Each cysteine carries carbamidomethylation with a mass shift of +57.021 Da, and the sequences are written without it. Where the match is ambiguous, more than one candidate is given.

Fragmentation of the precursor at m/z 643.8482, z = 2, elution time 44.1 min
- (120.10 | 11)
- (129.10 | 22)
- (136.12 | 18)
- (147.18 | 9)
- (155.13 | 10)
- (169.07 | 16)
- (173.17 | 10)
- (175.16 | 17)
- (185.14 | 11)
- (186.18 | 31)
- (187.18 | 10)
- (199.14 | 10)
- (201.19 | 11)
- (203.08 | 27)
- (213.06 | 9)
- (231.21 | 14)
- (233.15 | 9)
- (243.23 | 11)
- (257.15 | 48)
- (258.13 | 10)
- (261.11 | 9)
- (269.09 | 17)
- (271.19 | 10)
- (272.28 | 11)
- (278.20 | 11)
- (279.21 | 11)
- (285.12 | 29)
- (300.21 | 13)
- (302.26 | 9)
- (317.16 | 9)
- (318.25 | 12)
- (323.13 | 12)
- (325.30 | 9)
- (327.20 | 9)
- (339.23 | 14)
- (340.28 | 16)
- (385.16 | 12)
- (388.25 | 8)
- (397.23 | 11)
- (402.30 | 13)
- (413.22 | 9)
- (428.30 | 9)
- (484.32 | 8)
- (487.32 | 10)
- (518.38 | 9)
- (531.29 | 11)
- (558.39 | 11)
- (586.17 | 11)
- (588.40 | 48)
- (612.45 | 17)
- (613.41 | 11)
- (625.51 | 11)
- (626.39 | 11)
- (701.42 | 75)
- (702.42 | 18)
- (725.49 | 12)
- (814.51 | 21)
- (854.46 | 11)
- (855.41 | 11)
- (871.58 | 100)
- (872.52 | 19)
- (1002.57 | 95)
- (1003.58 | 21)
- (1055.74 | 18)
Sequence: AGGVMGILGELNR
Probability correct: 99%
Elemental formula: C54H95N17O17S
Calculated monoisotopic mass: 1285.6813 Da
Precursor mass error: +0.5 ppm
Cleavages seen: 10 of 12
From protein: Dihydroxy-acid dehydratase (ilvD, P57656)
Location: 329-341
Precursor neutral mass: 1285.682 Da
Peak labels: 129.10 -> b2+, 175.16 -> y1+, 186.18 -> b3+, 257.15 -> a4+, 271.19 -> y2-H2O+, 285.12 -> b4+, 388.25 -> a5+, 402.30 -> y3+, 531.29 -> y4+, 558.39 -> a7+, 588.40 -> y5+, 701.42 -> y6+, 702.42 -> y6+ isotope, 814.51 -> y7+, 854.46 -> y8-NH3+, 871.58 -> y8+, 872.52 -> y8+ isotope, 1002.57 -> y9+, 1003.58 -> y9+ isotope

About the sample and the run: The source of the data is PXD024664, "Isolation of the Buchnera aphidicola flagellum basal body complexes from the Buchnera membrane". Organism: Buchnera aphidicola str. APS (Acyrthosiphon pisum). Protease used: trypsin. Instrument of acquisition: Orbitrap Fusion. Fragment m/z values are accurate only to about 0.5.